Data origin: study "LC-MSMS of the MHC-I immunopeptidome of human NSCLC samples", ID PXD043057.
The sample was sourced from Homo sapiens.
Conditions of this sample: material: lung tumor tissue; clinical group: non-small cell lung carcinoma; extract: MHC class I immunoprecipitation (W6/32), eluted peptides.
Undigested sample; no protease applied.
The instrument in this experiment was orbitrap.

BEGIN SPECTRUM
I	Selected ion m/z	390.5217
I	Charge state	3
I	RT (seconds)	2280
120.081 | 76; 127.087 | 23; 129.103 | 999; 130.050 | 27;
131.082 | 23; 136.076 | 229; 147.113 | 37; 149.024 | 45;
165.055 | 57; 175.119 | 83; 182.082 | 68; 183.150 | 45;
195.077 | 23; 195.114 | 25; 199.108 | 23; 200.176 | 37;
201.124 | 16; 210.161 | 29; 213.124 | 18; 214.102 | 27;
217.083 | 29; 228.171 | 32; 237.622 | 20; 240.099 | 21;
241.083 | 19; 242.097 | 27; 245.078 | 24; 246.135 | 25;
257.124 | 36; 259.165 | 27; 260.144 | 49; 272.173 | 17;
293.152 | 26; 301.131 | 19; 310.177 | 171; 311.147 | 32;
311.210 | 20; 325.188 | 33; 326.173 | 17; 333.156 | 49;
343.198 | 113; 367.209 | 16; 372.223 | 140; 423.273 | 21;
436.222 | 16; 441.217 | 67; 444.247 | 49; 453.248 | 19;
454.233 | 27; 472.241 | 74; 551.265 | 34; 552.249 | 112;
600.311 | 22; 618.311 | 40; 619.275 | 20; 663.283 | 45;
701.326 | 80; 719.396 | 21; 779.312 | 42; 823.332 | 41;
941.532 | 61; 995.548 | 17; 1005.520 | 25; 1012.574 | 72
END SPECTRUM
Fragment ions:
* 182.08 = y1 +Y
* 310.18 = y2 +K
* 441.22 = y3 +M
* 228.17 = b2 +KV
* 343.20 = b3 +D
* 472.24 = b4 +E
* 293.15 = y2-NH3
* 551.27 = y4-H2O
* 552.25 = y4-NH3
* 210.16 = b2-H2O
* 325.19 = b3-H2O
* 326.17 = b3-NH3
* 454.23 = b4-H2O
* 200.18 = a2
* 444.25 = a4
* 136.08 = immonium Y
Leading candidate: KVDEEQMKY
Confidence in the match: 99%
Molecular formula: C50H80N12O18S
Calculated monoisotopic mass: 1168.5434 Da
Precursor mass error: -0.1 ppm
Backbone bonds with an ion: 6 of 8
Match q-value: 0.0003
Protein: X-ray repair cross-complementing protein 5 (XRCC5, P13010)
Protein positions: 325-333
Order not fixed by the main ion series: K1-V2, E5-Q6